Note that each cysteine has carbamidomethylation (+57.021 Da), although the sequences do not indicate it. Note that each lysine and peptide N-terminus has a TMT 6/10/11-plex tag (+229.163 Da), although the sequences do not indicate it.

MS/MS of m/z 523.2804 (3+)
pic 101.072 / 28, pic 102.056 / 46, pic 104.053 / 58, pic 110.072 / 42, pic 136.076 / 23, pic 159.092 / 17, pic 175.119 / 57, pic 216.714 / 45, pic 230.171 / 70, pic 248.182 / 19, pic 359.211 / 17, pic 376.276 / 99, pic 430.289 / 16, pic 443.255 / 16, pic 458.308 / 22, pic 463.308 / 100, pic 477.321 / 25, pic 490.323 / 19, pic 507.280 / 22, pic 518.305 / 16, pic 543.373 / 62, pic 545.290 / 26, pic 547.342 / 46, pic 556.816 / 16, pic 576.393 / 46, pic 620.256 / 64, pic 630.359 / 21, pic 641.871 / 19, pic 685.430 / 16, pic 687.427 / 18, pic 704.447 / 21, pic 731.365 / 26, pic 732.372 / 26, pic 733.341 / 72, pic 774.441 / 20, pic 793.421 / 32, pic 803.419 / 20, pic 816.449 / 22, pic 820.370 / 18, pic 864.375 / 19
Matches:
  DDCLMQLSK (99%)
Molecular formula: C60[13C]8H116N14[15N]2O21S2; Matched intensity: 43%; Backbone bonds with an ion: 6 of 8; Protein match: Lambda-crystallin homolog (Cryl1, Q811X6); Neutral mass: 1566.819 Da; Order not shown by the fragments: D1-C3
Fragment matches:
y1 +K	376.276
y2 +S	463.308
y3 +L	576.393
y4 +Q	704.447
b3 +DDC	620.256
b4 +L	733.341
b5 +M	864.375
y4-NH3	687.427
imm(Q)	101.072
imm(M)	104.053
intact tag	230.171

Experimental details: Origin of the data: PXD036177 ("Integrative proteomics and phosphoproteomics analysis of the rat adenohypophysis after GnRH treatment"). Sample species: Rattus norvegicus. The study asks how gonadotropin-releasing hormone (GnRH) stimulation changes protein abundance and protein phosphorylation in the rat adenohypophysis, in relation to FSH synthesis and secretion. Male rats received a GnRH analog (gonadorelin) or served as negative controls, three pooled replicates per group. Samples were TMT-labelled, combined, fractionated by high-pH HPLC and analysed for the proteome and an IMAC-enriched phosphoproteome. Recorded for this sample: material: adenohypophysis; multiplexed conditions: negative control and GnRH (gonadorelin) treated. Peptides were produced with trypsin as the protease. Mass spectrometer: Q Exactive HF. Fragmentation method: HCD.